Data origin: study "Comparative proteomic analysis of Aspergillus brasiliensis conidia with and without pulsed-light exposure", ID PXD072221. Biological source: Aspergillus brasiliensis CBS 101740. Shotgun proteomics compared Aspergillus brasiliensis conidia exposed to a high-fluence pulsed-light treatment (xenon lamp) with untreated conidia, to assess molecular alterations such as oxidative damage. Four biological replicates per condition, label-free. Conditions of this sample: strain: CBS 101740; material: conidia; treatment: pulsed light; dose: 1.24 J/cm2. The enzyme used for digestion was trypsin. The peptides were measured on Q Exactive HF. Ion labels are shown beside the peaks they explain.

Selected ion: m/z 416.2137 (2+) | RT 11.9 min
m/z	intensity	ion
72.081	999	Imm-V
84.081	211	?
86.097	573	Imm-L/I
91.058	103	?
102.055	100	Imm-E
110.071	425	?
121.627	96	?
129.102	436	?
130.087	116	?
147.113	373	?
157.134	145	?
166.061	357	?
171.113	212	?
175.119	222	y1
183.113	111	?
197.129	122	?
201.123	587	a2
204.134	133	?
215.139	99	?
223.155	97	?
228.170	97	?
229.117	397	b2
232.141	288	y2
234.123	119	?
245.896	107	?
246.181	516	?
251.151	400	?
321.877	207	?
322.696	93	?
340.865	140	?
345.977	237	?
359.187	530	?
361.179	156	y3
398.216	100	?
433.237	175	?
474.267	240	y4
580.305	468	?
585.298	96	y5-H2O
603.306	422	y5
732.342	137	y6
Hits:
1. VEELEGR - near certain
PTMs: none
Mass error: -0.7 ppm
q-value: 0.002
Organism: Aspergillus brasiliensis